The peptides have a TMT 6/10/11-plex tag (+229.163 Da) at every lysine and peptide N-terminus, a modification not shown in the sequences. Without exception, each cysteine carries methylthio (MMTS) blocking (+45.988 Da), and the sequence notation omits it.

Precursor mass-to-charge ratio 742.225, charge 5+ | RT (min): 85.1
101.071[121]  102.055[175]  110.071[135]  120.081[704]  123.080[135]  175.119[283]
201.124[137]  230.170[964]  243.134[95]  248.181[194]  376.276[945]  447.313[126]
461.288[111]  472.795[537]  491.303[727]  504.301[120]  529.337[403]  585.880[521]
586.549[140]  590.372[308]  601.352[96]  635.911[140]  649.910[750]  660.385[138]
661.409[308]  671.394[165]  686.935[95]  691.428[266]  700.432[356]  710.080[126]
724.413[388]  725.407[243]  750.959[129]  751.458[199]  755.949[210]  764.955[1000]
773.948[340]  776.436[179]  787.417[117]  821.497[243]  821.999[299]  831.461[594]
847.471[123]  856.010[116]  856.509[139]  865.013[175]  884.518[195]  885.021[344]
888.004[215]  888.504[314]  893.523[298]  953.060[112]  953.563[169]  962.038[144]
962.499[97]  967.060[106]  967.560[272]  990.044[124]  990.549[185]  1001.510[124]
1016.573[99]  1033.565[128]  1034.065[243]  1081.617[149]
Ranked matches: {"ELKDLLQTELSGFLDVQKDADAVDK": "99%"}
Mods: only the fixed ones | Calculated mass: 3706.0852 Da | Explained intensity: 79% | From protein: Protein S100-A1 (S100a1, P56565) | Organism: Mus musculus | Stretches of unproven order: E1-D4
Peak annotations:
101.071[121] [Imm-Q]  102.055[175] [Imm-E]  110.071[135] [?]  120.081[704] [Imm-F]  123.080[135] [?]  175.119[283] [?]
201.124[137] [int LS]  230.170[964] [cleaved tag]  243.134[95] [int EL]  248.181[194] [?]  376.276[945] [y1]  447.313[126] [?]
461.288[111] [?]  472.795[537] [b4++]  491.303[727] [y2]  504.301[120] [?]  529.337[403] [b5++]  585.880[521] [b6++]
586.549[140] [?]  590.372[308] [y3]  601.352[96] [int QKD]  635.911[140] [?]  649.910[750] [b7++]  660.385[138] [y8++]
661.409[308] [y4]  671.394[165] [?]  686.935[95] [?]  691.428[266] [b8-H2O++]  700.432[356] [b8++]  710.080[126] [?]
724.413[388] [y9++]  725.407[243] [?]  750.959[129] [?]  751.458[199] [?]  755.949[210] [b9-H2O++]  764.955[1000] [b9++]
773.948[340] [y10++]  776.436[179] [y5]  787.417[117] [?]  821.497[243] [b10++]  821.999[299] [b10++ isotope]  831.461[594] [y11++]
847.471[123] [y6]  856.010[116] [b11-H2O++]  856.509[139] [b11-H2O++ isotope]  865.013[175] [b11++]  884.518[195] [b12-H2O++]  885.021[344] [b12-H2O++ isotope]
888.004[215] [y12++]  888.504[314] [y12++ isotope]  893.523[298] [b12++]  953.060[112] [?]  953.563[169] [?]  962.038[144] [?]
962.499[97] [y7]  967.060[106] [b13++]  967.560[272] [?]  990.044[124] [y14++]  990.549[185] [y14++ isotope]  1001.510[124] [?]
1016.573[99] [?]  1033.565[128] [y15++]  1034.065[243] [y15++ isotope]  1081.617[149] [?]

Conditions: organism=Mus musculus. Sample details: strain: C57BL/6J; material: quadriceps muscle; extract: TiO2 phosphopeptide enrichment (acetyl-lysine flow-through); sex: female; mixed groups: young, aged, aged + Corylin, pooled reference. Enzyme: trypsin. Instrument used: Orbitrap Fusion Lumos.